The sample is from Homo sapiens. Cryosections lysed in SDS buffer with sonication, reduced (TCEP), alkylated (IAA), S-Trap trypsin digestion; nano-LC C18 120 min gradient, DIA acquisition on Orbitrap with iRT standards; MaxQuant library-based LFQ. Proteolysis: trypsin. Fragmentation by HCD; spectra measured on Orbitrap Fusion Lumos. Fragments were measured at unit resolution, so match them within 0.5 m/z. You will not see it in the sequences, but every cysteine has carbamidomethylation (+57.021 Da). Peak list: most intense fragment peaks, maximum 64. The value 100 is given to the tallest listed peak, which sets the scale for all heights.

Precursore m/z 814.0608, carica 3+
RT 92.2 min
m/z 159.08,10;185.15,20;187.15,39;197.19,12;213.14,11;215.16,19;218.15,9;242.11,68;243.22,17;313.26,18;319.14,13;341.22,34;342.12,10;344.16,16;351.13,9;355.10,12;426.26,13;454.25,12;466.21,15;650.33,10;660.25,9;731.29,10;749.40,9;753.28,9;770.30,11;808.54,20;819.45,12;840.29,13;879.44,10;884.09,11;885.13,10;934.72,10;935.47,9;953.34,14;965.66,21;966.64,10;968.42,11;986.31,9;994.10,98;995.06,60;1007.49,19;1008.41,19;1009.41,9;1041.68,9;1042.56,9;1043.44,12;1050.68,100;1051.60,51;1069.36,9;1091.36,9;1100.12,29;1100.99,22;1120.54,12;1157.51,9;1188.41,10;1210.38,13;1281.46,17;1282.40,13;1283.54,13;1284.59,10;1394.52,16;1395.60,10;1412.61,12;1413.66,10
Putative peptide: no reliable match
Measured neutral mass: 2439.161 Da